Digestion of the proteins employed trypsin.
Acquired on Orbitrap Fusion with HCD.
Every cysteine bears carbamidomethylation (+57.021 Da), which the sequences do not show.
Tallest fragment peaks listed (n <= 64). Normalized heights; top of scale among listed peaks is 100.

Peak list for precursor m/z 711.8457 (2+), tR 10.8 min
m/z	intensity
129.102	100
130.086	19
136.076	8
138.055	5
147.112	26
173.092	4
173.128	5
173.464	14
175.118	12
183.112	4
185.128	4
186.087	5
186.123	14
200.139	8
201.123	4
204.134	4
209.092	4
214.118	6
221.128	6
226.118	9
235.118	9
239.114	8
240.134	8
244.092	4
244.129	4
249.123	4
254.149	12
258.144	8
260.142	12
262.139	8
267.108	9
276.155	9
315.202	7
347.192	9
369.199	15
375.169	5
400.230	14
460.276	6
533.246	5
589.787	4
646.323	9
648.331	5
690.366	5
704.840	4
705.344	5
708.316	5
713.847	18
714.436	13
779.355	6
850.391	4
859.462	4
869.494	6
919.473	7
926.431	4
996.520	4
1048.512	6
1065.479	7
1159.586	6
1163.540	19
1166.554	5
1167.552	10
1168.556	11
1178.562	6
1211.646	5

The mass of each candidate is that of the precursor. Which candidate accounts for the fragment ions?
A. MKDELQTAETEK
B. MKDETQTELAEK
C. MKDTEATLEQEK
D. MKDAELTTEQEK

Best fit: B
How many b and y ions does each candidate match? 8 for A, 11 for B, 7 for C and 7 for D.

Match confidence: 0.99
Annotated peaks: y1-H2O+ at 129.102 | y1-NH3+ at 130.086 | y1+ at 147.112 | y2-H2O+ at 258.144 | b2+ at 260.142 | y2+ at 276.155 | y3+ at 347.192 | b3+ at 375.169 | y4+ at 460.276 | y11++ at 646.323 | y6+ at 690.366 | y8+ at 919.473 | y9+ at 1048.512 | y10+ at 1163.540